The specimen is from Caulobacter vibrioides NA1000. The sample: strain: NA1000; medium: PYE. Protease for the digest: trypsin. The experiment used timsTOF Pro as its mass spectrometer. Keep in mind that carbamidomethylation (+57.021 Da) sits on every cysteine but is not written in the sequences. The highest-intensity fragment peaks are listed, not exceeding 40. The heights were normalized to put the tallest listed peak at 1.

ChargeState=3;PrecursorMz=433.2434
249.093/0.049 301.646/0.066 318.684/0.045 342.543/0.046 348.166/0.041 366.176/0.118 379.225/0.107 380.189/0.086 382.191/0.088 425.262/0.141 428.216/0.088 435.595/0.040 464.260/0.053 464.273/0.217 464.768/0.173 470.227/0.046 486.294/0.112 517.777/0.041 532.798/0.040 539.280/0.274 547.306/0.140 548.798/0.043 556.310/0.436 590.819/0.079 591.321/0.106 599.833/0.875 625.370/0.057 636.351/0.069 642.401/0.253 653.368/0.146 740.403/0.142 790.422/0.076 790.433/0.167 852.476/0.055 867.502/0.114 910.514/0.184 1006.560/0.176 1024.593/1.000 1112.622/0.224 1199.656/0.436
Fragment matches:
- 379.225: y6 2+
- 428.216: b5
- 464.273: y8 2+
- 547.306: y10-H2O 2+
- 556.310: y10 2+
- 590.819: y11-H2O 2+
- 591.321: y11-NH3 2+
- 599.833: y11 2+
- 625.370: y5-NH3
- 636.351: internal-PGIDRP
- 642.401: y5
- 740.403: y6-NH3
- 910.514: y8-NH3
- 1024.593: y9
Best candidate: VSSPGIDRPLTR - 99%
PTMs: none
Elemental formula: C55H96N18O18
Monoisotopic mass: 1296.7150 Da
Precursor mass error: -5.1 ppm
Share of listed intensity explained: 56%
Source protein: Ribosome maturation factor RimP (rimP, B8GX01)
Peptide ends: one end was not made by the enzyme
Order not shown by the fragments: R8-R12